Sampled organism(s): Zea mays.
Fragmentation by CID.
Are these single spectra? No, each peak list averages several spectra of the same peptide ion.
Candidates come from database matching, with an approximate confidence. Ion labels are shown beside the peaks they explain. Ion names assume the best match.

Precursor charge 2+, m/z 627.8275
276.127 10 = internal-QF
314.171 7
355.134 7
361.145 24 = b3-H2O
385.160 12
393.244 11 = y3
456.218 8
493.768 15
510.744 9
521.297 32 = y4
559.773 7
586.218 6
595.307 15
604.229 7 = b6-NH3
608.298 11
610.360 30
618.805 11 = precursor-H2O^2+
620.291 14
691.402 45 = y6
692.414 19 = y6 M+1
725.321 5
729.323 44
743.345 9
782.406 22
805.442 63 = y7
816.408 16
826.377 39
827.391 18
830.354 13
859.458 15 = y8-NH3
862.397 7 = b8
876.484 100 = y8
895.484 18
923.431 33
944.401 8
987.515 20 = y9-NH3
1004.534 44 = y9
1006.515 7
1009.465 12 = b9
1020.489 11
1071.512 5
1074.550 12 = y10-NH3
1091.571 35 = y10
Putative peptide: YSQANGLQFVK
Certainty: almost certain
Close rivals: none in contention
Formula: C57H87N15O17 | Calculated mass: 1253.6404 Da | Bond coverage: 8 of 10